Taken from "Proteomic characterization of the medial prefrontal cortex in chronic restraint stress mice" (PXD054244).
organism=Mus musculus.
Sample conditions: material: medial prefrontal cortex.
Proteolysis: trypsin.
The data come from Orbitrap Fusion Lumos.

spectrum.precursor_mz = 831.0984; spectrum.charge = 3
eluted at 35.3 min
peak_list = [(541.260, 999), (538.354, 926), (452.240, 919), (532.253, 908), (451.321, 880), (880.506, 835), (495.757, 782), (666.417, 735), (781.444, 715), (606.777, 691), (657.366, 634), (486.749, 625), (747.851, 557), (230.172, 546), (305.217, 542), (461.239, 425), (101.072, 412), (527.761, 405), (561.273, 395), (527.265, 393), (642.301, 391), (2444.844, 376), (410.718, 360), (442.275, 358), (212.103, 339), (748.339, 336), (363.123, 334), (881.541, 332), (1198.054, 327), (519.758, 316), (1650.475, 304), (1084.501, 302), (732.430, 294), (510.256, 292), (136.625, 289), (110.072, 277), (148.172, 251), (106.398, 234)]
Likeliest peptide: (+304.21)-HGGTYTC(+57.02)MAQTVVDGASK(+304.21)
Conf.: fairly confident, 90%
Mods: a TMTpro tag on the N-terminus, carbamidomethylation on C7 and a TMTpro tag on K18
Calculated monoisotopic mass: 2490.2492 Da
Precursor mass error: +9.7 ppm
Intensity explained: 63%
Cleavages seen: 12 of 17
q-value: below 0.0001
Observed mass: 2490.273 Da
Marked peaks: 101.072 is imm(Q); 110.072 is imm(H); 305.217 is whole tag; 410.718 is b5++; 442.275 is b1; 451.321 is y1; 452.240 is b6-H2O++; 461.239 is b6++; 532.253 is b7-H2O++; 538.354 is y2; 541.260 is b7++; 606.777 is b8++; 642.301 is b9++; 657.366 is b4; 666.417 is y4; 747.851 is b11-H2O++; 748.339 is b11-NH3++; 781.444 is y5; 880.506 is y6